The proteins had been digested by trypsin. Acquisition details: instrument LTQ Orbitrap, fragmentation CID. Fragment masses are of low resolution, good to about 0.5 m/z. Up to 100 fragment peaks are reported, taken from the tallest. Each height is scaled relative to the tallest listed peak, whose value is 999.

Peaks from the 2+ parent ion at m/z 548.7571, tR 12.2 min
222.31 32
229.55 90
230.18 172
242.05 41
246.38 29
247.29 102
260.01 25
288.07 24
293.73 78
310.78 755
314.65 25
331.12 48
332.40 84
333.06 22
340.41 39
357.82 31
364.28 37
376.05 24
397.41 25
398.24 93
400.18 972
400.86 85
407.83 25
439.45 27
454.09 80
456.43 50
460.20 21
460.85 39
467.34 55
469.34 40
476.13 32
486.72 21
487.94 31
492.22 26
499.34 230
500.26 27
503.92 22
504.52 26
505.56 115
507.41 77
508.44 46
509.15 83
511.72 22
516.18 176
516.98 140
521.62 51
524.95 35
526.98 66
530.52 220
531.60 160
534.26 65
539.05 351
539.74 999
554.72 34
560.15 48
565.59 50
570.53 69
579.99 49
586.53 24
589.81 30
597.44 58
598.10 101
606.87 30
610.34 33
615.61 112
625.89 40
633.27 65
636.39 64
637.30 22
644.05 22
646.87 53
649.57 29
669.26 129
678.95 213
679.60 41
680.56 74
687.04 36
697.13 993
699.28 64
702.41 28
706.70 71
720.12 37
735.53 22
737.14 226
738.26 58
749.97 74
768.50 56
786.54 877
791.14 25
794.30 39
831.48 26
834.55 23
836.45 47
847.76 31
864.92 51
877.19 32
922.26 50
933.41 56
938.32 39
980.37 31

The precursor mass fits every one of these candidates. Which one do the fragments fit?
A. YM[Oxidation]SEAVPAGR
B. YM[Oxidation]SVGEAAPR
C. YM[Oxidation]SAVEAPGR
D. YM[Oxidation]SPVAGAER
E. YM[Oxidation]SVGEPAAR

The answer is A, YM[Oxidation]SEAVPAGR.

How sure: secure
Identified fragments: {"400.18": "y4", "499.34": "y5", "699.28": "y7", "786.54": "y8", "933.41": "y9", "310.78": "b2", "398.24": "b3", "598.10": "b5", "697.13": "b6", "794.30": "b7", "509.15": "b4-H2O", "669.26": "a6", "539.74": "precursor-H2O++", "500.26": "y5 M+1"}